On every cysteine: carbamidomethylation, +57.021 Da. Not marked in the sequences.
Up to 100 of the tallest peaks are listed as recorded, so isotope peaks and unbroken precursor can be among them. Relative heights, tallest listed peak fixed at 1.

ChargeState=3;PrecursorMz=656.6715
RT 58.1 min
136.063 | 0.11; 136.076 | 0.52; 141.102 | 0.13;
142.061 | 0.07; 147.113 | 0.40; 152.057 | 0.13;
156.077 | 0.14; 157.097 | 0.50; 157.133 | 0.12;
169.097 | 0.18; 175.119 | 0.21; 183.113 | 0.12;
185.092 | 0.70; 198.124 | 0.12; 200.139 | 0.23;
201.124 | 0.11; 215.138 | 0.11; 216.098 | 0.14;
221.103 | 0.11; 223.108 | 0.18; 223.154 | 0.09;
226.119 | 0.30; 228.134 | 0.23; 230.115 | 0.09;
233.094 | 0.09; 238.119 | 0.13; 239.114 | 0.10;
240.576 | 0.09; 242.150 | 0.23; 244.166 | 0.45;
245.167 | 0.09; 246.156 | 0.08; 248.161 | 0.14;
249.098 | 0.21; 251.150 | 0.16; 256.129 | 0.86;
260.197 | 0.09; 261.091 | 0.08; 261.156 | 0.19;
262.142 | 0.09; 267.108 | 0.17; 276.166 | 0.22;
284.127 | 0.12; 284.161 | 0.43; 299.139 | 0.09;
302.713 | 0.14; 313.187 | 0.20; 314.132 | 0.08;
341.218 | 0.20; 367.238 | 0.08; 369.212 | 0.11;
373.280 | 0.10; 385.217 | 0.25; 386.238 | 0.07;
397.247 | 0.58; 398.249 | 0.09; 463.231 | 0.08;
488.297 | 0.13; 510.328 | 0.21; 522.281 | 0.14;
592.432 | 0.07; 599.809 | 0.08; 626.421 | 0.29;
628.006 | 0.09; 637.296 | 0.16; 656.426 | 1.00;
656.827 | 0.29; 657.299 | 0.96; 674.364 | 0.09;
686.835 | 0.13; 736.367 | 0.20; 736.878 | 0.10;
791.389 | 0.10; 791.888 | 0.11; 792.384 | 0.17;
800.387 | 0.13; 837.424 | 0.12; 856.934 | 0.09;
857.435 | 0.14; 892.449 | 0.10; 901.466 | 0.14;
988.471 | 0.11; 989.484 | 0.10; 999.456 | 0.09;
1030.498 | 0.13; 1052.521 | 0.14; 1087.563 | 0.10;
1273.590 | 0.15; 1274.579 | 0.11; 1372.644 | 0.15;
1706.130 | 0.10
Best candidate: SPALQVVNEEEHLHHTK (almost certain)
Formula: C85H134N26O28 | Theoretical neutral mass: 1966.9861 Da | Intensity explained: 33% | Backbone bonds with an ion: 12 of 16 | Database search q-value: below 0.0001 | Protein: CTP synthase (ctps-1, A0A8S4QD99) | Precursor neutral mass: 1966.993 Da
Ion assignments: 147.113 is y_1 +K; 248.161 is y_2 +T; 385.217 is y_3 +H; 522.281 is y_4 +H; 901.466 is y_7 +EHL; 1030.498 is y_8 +E; 1273.590 is y_10 +NE; 637.296 is y_10++; 1372.644 is y_11 +V; 686.835 is y_11++; 736.367 is y_12++ +V; 800.387 is y_13++ +Q; 856.934 is y_14++ +L; 892.449 is y_15++ +A; 185.092 is b_2 +SP; 256.129 is b_3 +A; 369.212 is b_4 +L; 792.384 is b_14++; 791.389 is y_13-H2O++; 791.888 is y_13-NH3++; 238.119 is b_3-H2O; 157.097 is a_2; 228.134 is a_3; 341.218 is a_4; 313.187 is int(ALQ); 857.435 is y_14++ isotope

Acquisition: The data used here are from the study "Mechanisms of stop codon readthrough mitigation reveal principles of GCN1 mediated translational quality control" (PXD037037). Species in the dataset: Caenorhabditis elegans and Homo sapiens. Proteins were proteolysed with trypsin. Fragment spectra were generated by HCD and measured on Q Exactive HF.